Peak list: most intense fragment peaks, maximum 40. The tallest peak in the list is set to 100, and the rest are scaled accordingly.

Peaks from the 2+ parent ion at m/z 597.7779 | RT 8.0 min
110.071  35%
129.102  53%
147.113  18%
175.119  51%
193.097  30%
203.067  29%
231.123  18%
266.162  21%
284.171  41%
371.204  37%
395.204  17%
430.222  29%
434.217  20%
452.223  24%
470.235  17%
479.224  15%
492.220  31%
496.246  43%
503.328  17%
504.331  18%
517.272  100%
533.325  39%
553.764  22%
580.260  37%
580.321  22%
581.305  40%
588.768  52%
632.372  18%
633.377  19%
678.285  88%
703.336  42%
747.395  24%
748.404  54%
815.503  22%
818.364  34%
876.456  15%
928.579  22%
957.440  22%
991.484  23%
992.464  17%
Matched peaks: 175.119 y1, 517.272 y5, 703.336 y7, 818.364 y8, 492.220 b4, 678.285 b6, 957.440 y9-NH3, 479.224 y9-NH3++, 193.097 a2, 588.768 precursor-H2O++
What it could be: {"GYRDGEPGSTR": "good"}
PTMs: none; Molecular formula: C48H75N17O19; Theoretical neutral mass: 1193.5425 Da; Precursor error: -1.1 ppm; Explained intensity: 36%; Bond coverage: 4 of 10; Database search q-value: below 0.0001; Protein match: Gliding motility-associated lipoprotein GldJ (Celly_2068, F0REB5); Position in protein: 435-445; Organism: Cellulophaga lytica; Neutral mass: 1193.541 Da

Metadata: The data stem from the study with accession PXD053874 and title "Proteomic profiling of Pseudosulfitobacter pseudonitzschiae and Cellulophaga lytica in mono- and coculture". The study covers Cellulophaga lytica and Pseudosulfitobacter pseudonitzschiae. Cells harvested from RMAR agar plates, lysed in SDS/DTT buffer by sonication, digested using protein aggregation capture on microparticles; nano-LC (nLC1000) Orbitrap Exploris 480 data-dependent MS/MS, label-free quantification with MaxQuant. Sample conditions: material: cells from agar colonies; medium: RMAR agar (1.2% agar). The peptides result from digestion with trypsin. Which instrument and fragmentation? Orbitrap Exploris 480 and HCD.